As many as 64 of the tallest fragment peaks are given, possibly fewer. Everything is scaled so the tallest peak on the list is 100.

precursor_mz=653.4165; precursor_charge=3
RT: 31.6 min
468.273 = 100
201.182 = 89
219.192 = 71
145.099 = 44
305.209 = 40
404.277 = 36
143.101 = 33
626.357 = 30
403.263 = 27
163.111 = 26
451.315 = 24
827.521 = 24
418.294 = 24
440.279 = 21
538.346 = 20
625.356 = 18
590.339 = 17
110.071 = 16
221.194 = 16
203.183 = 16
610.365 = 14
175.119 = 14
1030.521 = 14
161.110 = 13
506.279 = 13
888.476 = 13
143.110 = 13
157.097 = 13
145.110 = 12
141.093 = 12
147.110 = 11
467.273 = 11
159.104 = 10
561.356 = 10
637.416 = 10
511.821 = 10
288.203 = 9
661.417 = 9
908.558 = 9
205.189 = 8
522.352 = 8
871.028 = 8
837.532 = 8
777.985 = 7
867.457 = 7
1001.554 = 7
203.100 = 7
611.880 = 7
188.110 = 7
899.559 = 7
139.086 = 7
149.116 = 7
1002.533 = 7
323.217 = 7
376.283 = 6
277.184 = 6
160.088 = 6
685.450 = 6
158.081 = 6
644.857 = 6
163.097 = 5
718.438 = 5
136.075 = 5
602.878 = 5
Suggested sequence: [iTRAQ8plex]-VADK[iTRAQ8plex]VTVVSK[iTRAQ8plex] (confidence 99%)
PTMs: an iTRAQ 8-plex tag on the N-terminus, an iTRAQ 8-plex tag on K4 and an iTRAQ 8-plex tag on K10
Formula: C67[13C]21H156N21[15N]3O24
Theoretical neutral mass: 1957.2340 Da
Precursor mass error: -3.2 ppm
Bond coverage: 8 of 9
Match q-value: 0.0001
Termini: one end was not made by the enzyme
Order not fixed by the main ion series: A2-D3
Assignments: 305.209: tag ion | 376.283: a1 | 404.277: b1 | 451.315: y1 | 511.821: b4²⁺ | 538.346: y2 | 561.356: b5²⁺ | 590.339: b3 | 602.878: b6-H2O²⁺ | 611.880: b6²⁺ | 637.416: y3 | 661.417: b7²⁺ | 777.985: y9²⁺ | 837.532: y5

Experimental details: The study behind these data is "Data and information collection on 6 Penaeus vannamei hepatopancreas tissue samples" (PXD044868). The sample was sourced from Penaeus vannamei. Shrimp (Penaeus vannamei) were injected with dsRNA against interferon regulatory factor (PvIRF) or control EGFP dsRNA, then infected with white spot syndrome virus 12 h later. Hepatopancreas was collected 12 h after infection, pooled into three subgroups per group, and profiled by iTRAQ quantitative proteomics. Sample details: material: hepatopancreas; treatment: white spot syndrome virus infection; time: 12 h post infection. Protein digestion was performed with trypsin. For these measurements the instrument was Q Exactive HF.